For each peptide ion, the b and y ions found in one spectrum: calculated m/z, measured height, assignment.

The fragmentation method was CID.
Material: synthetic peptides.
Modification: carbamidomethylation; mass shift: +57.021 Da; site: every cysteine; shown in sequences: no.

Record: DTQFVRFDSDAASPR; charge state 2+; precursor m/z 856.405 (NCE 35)
798.892 (100) <y14²⁺>
501.278 (43) <y5>
1211.533 (38) <b10>
703.337 (24) <y7>
1009.474 (24) <b8>
1096.506 (7) <b9>
965.432 (6) <y9>
894.447 (5) <b7>
748.368 (4) <y13²⁺>
818.364 (4) <y8>
1440.639 (4) <b13>
747.378 (3) <b6>
483.220 (2) <y9²⁺>
492.209 (2) <b4>
1353.607 (2) <b12>
430.241 (1) <y4>
1282.570 (1) <b11>

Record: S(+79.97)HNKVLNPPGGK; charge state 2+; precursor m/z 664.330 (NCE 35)
455.261 (100) <y5>
873.398 (55) <b7>
646.271 (48) <b5>
580.830 (31) <y11²⁺>
437.203 (27) <b7²⁺>
569.304 (23) <y6>
781.457 (17) <y8>
909.552 (14) <y9>
682.388 (13) <y7>
759.355 (12) <b6>
358.208 (11) <y4>
970.451 (11) <b8>
591.277 (10) <b11²⁺>
1023.595 (10) <y10>
305.065 (8) <b2>
547.202 (7) <b4>
562.766 (7) <b10²⁺>
341.698 (5) <y7²⁺>
512.301 (4) <y10²⁺>
1181.546 (4) <b11>
419.107 (3) <b3>
485.729 (3) <b8²⁺>
534.255 (3) <b9²⁺>
261.156 (2) <y3>
1067.503 (2) <b9>
285.156 (1) <y6²⁺>
380.181 (1) <b6²⁺>
391.232 (1) <y8²⁺>

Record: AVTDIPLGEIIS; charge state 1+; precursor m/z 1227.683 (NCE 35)
1122.641 (100) <b11>
1009.556 (87) <b10>
728.419 (66) <y7>
896.472 (33) <b9>
710.408 (7) <b7>
841.503 (6) <y8>
1057.578 (4) <y10>
767.430 (3) <b8>
500.271 (2) <b5>
597.324 (2) <b6>

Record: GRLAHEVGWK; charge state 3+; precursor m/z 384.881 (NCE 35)
333.192 (100) <y2>
268.159 (70) <b5²⁺>
489.282 (63) <y4>
618.325 (34) <y5>
410.725 (32) <b8²⁺>
535.310 (26) <b5>
390.214 (18) <y3>
503.764 (18) <b9²⁺>
398.251 (14) <b4>
470.256 (14) <y8²⁺>
147.113 (13) <y1>
327.214 (7) <b3>
820.442 (7) <b8>
245.145 (6) <y4²⁺>
309.666 (5) <y5²⁺>
664.353 (5) <b6>
214.130 (3) <b2>
199.629 (2) <b4²⁺>
413.714 (2) <y7²⁺>
548.307 (2) <y9²⁺>
763.421 (2) <b7>

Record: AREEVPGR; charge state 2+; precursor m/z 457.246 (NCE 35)
585.299 (100) <b5>
428.262 (95) <y4>
329.193 (84) <y3>
486.231 (80) <b4>
686.347 (67) <y6>
557.304 (44) <y5>
739.373 (36) <b7>
175.119 (27) <y1>
228.146 (18) <b2>
357.188 (17) <b3>
421.728 (8) <y7²⁺>
214.634 (3) <y4²⁺>
232.140 (3) <y2>
341.680 (3) <b6²⁺>
682.352 (2) <b6>
279.156 (1) <y5²⁺>

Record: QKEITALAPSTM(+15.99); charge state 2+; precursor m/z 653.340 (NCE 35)
451.186 (100) <y4>
522.223 (93) <y5>
855.493 (66) <b8>
635.307 (48) <y6>
784.456 (43) <b7>
589.310 (27) <y11²⁺>
570.817 (17) <b11²⁺>
807.392 (12) <y8>
1140.626 (8) <b11>
706.344 (7) <y7>
267.101 (6) <y2>
600.335 (6) <b5>
499.287 (5) <b4>
671.372 (5) <b6>
354.133 (3) <y3>
520.293 (3) <b10²⁺>
1049.518 (3) <y10>
336.190 (2) <b6²⁺>
386.203 (2) <b3>
952.546 (2) <b9>
1039.578 (2) <b10>
920.476 (1) <y9>

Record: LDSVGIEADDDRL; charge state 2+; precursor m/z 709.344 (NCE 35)
229.118 (100) <b2>
595.288 (93) <y11²⁺>
833.364 (81) <y7>
1003.469 (65) <y9>
643.797 (50) <b12²⁺>
652.802 (44) <y12²⁺>
633.284 (25) <y5>
585.324 (24) <b6>
551.772 (19) <y10²⁺>
518.257 (18) <y4>
403.230 (14) <y3>
704.321 (13) <y6>
946.448 (13) <y8>
1189.570 (11) <y11>
472.240 (10) <b5>
415.219 (9) <b4>
1102.537 (9) <y10>
288.203 (8) <y2>
1015.458 (7) <b10>
316.150 (6) <b3>
900.431 (6) <b9>
785.404 (5) <b8>
502.238 (4) <y9²⁺>
1130.485 (2) <b11>
1286.586 (2) <b12>
1304.596 (2) <y12>
473.727 (1) <y8²⁺>

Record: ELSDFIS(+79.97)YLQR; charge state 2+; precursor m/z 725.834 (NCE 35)
746.323 (100) <y5>
303.178 (29) <y2>
859.407 (29) <y6>
416.262 (28) <y3>
705.345 (27) <b6>
579.325 (23) <y4>
604.771 (18) <y9²⁺>
1208.535 (18) <y9>
592.261 (16) <b5>
1006.476 (16) <y7>
1121.503 (10) <y8>
243.134 (8) <b2>
661.313 (8) <y10²⁺>
503.742 (7) <y7²⁺>
561.255 (6) <y8²⁺>
445.193 (5) <b4>
1148.491 (5) <b9>
1276.550 (4) <b10>
330.166 (2) <b3>
373.665 (2) <y5²⁺>
1035.407 (2) <b8>